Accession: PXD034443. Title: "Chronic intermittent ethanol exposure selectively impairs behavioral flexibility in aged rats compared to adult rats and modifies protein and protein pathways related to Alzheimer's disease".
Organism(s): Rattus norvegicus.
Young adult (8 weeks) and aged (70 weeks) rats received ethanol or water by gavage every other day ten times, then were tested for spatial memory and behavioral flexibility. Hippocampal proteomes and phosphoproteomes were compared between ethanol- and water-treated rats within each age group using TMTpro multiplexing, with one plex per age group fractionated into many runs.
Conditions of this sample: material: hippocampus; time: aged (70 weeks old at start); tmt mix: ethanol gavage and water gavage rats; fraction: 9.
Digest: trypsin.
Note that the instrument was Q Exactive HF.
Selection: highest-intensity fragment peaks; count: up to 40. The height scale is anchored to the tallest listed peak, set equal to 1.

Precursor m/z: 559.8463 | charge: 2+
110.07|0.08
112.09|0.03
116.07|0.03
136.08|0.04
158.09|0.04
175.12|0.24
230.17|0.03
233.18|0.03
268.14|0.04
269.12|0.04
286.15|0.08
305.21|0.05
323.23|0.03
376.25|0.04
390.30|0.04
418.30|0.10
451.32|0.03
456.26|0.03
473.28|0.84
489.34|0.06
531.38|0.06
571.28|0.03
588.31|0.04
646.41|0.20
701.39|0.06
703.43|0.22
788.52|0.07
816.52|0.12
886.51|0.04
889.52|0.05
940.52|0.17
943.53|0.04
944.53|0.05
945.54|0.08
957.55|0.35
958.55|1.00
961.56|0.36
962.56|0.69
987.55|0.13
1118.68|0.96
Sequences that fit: {"(tmtpro)-LLDGLQR": "60%", "(tmtpro)-LLDGIQR": "40%"}
The sequence fits with Ile and with Leu.
Annotated peaks (top candidate):
m/z 175.12: y1
m/z 473.28: y4
m/z 588.31: y5
m/z 701.39: y6
m/z 418.30: b1
m/z 531.38: b2
m/z 646.41: b3
m/z 703.43: b4
m/z 816.52: b5
m/z 158.09: y1-NH3
m/z 286.15: y2-NH3
m/z 456.26: y4-NH3
m/z 571.28: y5-NH3
m/z 390.30: a1
m/z 788.52: a5
m/z 1118.68: precursor
m/z 112.09: imm R-NH3
m/z 305.21: cleaved tag